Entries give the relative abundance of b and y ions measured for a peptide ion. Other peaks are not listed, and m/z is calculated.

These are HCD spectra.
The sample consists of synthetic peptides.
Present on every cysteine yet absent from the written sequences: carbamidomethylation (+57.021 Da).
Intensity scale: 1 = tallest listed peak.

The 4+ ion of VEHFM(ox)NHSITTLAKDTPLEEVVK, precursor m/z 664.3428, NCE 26
147.113 0.33 = y1
229.118 0.33 = b2
366.177 0.33 = b3
407.239 0.50 = y7^2+
456.195 0.33 = b7^2+
499.711 0.33 = b8^2+
579.324 0.17 = y10^2+
580.951 0.50 = b15^3+
614.633 0.50 = b16^3+
657.301 0.17 = b11^2+
716.419 0.17 = y6
727.693 0.17 = b19^3+
749.361 0.67 = b13^2+
763.731 0.67 = y20^3+
770.707 0.17 = b20^3+
772.432 0.83 = y14^2+
809.418 1.00 = y21^3+
828.975 0.33 = y15^2+
872.491 0.50 = y16^2+
1029.546 0.50 = y9

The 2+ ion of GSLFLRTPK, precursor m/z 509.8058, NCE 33
145.061 0.08 = b2
147.113 0.06 = y1
244.166 0.23 = y2
258.145 0.11 = b3
345.213 0.07 = y3
381.237 0.24 = y6^2+
405.213 0.04 = b4
437.779 0.32 = y7^2+
481.295 0.15 = y8^2+
501.314 0.31 = y4
614.398 0.69 = y5
674.398 0.11 = b6
761.467 1.00 = y6
775.446 0.13 = b7
874.551 0.14 = y7

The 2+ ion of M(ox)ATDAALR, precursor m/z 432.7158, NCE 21
175.119 0.10 = y1
219.080 0.82 = b2
288.203 0.14 = y2
320.127 0.11 = b3
323.680 0.03 = y6^2+
359.240 0.22 = y3
430.277 0.27 = y4
435.154 0.06 = b4
506.192 0.03 = b5
545.304 0.46 = y5
577.229 0.02 = b6
646.352 1.00 = y6
717.389 0.22 = y7

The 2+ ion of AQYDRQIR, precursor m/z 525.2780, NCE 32
175.119 0.44 = y1
200.103 0.46 = b2
286.685 1.00 = y4^2+
288.203 0.05 = y2
416.262 0.13 = y3
425.730 0.09 = y6^2+
634.294 0.09 = b5
762.353 0.16 = b6
875.437 0.18 = b7

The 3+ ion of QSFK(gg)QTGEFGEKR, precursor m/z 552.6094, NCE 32
175.119 0.27 = y1
216.098 0.08 = b2
245.143 0.09 = y4^2+
303.214 0.43 = y2
318.677 0.67 = y5^2+
363.166 0.06 = b3
383.198 0.04 = y6^2+
411.709 0.28 = y7^2+
432.257 0.09 = y3
462.233 0.41 = y8^2+
489.278 0.94 = y4
526.262 0.17 = y9^2+
605.304 0.09 = b4
636.346 1.00 = y5
647.331 0.29 = y10^2+
720.865 0.19 = y11^2+
733.363 0.04 = b5
741.355 0.03 = b12^2+
764.381 0.17 = y12^2+
765.389 0.34 = y6
822.410 0.69 = y7
923.458 0.43 = y8
1051.517 0.15 = y9

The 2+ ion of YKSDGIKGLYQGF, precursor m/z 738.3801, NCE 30
166.086 0.58 = y1
223.108 0.39 = y2
292.166 0.82 = b2
351.166 0.30 = y3
379.198 0.15 = b3
494.225 0.24 = b4
514.230 0.09 = y4
563.301 0.12 = b10^2+
627.330 0.38 = b11^2+
655.841 0.24 = b12^2+
656.848 0.32 = y12^2+
664.330 0.37 = b6
792.425 0.26 = b7
812.430 0.41 = y7
925.514 0.06 = y8
962.531 0.49 = b9
982.536 0.27 = y9
1097.563 0.23 = y10
1125.594 0.39 = b10
1184.595 1.00 = y11
1253.652 0.13 = b11

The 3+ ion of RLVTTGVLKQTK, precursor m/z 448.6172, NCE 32
147.113 0.10 = y1
248.160 0.10 = y2
252.661 0.02 = y4^2+
270.192 0.15 = b2
309.203 0.17 = y5^2+
358.737 0.04 = y6^2+
369.261 0.32 = b3
376.219 0.23 = y3
387.248 0.07 = y7^2+
437.771 0.04 = y8^2+
470.309 0.26 = b4
488.295 0.02 = y9^2+
504.314 0.44 = y4
548.846 0.05 = b10^2+
571.356 0.08 = b5
594.372 0.02 = y11^2+
617.398 0.54 = y5
628.378 1.00 = b6
716.466 0.07 = y6
727.446 0.33 = b7
773.488 0.15 = y7
840.530 0.10 = b8
874.536 0.04 = y8
968.625 0.04 = b9

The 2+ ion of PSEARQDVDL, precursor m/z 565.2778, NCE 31
132.102 0.15 = y1
185.092 0.26 = b2
247.129 0.23 = y2
392.683 0.98 = b7^2+
442.217 0.17 = b8^2+
499.731 0.69 = b9^2+
784.358 0.51 = b7
816.421 0.32 = y7
883.427 0.23 = b8
945.464 0.41 = y8
998.454 0.36 = b9
1032.496 1.00 = y9

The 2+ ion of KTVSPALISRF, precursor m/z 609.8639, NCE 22
803.477 1.00 = y7
890.509 0.50 = y8
989.578 0.50 = y9
1090.625 1.00 = y10

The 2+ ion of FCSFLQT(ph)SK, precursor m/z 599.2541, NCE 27
147.113 0.04 = y1
234.145 0.05 = y2
308.106 0.49 = b2
395.138 0.11 = b3
415.159 0.05 = y3
525.720 0.16 = y8^2+
543.217 0.06 = y4
655.291 0.02 = b5
656.302 0.19 = y5
783.349 0.01 = b6
803.370 0.20 = y6
890.402 1.00 = y7
1050.433 0.09 = y8

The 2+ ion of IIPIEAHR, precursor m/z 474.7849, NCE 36
175.119 0.37 = y1
227.175 0.08 = b2
312.178 0.05 = y2
313.174 0.03 = y5^2+
361.701 0.29 = y6^2+
383.215 0.30 = y3
512.258 0.94 = y4
625.342 0.56 = y5
722.394 1.00 = y6

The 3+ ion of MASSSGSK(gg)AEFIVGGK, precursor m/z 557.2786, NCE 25
147.113 0.03 = y1
203.085 0.29 = b2
204.134 0.03 = y2
261.156 0.21 = y3
290.117 0.04 = b3
310.692 0.01 = y6^2+
360.224 0.16 = y4
425.690 0.01 = b8^2+
464.181 0.01 = b5
473.308 0.08 = y5
525.730 0.02 = b10^2+
531.801 0.07 = y9^2+
575.317 0.03 = y10^2+
599.264 0.02 = b11^2+
603.828 0.08 = y11^2+
620.377 0.19 = y6
647.344 0.15 = y12^2+
655.806 0.01 = b12^2+
690.859 0.16 = y13^2+
705.340 0.01 = b13^2+
734.376 1.00 = y14^2+
749.419 0.19 = y7
769.894 0.71 = y15^2+
820.456 0.23 = y8
850.372 0.02 = b8
921.409 0.01 = b9
1050.452 0.01 = b10
1062.594 0.02 = y9
1149.626 0.01 = y10
1197.521 0.01 = b11
1206.648 0.02 = y11

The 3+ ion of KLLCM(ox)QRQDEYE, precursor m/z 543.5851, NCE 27
148.060 0.56 = y1
242.186 0.02 = b2
311.124 0.17 = y2
355.270 0.01 = b3
473.752 0.02 = b7^2+
537.781 0.03 = b8^2+
595.294 0.20 = b9^2+
659.816 1.00 = b10^2+
741.347 0.53 = b11^2+

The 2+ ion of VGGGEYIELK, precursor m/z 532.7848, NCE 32
136.074 0.01 = imm Y
147.113 0.05 = y1
157.097 0.22 = b2
214.119 0.04 = b3
260.197 0.10 = y2
389.239 0.12 = y3
400.183 0.02 = b5
502.324 0.08 = y4
665.387 0.18 = y5
794.429 0.05 = y6
851.451 0.08 = y7
908.472 0.34 = y8
965.494 1.00 = y9